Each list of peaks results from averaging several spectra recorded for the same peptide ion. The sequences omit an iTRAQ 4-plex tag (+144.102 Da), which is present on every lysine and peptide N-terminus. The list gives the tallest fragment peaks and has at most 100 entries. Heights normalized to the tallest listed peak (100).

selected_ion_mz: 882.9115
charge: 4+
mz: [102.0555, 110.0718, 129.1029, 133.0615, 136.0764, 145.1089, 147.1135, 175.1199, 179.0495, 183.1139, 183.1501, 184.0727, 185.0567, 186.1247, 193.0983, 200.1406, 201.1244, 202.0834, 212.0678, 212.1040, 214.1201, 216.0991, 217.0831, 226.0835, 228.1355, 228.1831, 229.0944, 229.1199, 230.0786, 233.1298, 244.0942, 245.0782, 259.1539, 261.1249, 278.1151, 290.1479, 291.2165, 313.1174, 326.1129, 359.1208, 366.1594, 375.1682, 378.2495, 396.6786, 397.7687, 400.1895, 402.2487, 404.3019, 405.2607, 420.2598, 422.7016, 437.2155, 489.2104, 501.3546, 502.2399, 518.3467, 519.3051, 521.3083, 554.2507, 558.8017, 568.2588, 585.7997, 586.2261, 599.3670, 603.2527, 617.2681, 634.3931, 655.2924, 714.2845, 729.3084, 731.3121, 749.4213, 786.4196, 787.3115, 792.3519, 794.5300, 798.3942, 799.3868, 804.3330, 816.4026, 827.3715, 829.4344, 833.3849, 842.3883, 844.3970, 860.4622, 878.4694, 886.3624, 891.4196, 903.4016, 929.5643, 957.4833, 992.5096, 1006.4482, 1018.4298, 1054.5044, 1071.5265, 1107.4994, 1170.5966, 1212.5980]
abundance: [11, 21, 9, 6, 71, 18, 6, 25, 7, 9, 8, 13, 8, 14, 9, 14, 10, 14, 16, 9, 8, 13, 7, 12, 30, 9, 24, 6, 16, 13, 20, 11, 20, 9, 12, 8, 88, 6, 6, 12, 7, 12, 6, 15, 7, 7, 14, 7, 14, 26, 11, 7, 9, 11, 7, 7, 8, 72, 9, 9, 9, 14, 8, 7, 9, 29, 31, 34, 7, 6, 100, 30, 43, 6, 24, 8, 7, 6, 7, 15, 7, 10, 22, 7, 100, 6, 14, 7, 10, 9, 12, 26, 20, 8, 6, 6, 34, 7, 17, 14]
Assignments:
ion	m/z
y1	291.2165
y2	420.2598
y3	521.3083
y4	634.3931
y5	749.4213
y6	878.4694
y7	992.5096
y9	1212.5980
b3	502.2399
b4	617.2681
b5	731.3121
b6	844.3970
b7	957.4833
b8	1071.5265
b9	1170.5966
y2-H2O	402.2487
b5-NH3	714.2845
b6-NH3	827.3715
b8-NH3	1054.5044
a6	816.4026
internal NS-H2O	184.0727
internal NV-CO	186.1247
internal NI-CO	200.1406
internal DI-CO	201.1244
internal NS	202.0834
internal NV	214.1201
internal NE-CO	216.0991
internal DE-CO	217.0831
internal NE-H2O	226.0835
internal NI	228.1355
internal NN	229.0944
internal DI	229.1199
internal ND	230.0786
internal PY-CO	233.1298
internal NE	244.0942
internal DE	245.0782
internal PY	261.1249
internal YN	278.1151
internal NED	359.1208
internal PYN	375.1682
internal PYNN	489.2104
internal PYNNN	603.2527
immonium E	102.0555
immonium Y	136.0764
whole tag	145.1089
Likeliest peptide: ENNDNIINVPYNNNSNVDEGYNEDITEK
Assignment confidence: 0.99
Other candidates: n/a
Chemical formula: C142[13C]6H226N40[15N]2O58
Monoisotopic mass: 3527.6168 Da
Intensity explained: 64%
Residues the ladder does not order: E1-N3, P10-E19, G20-Y21

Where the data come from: Sample organism: Plasmodium falciparum. Note that fragmentation was by HCD.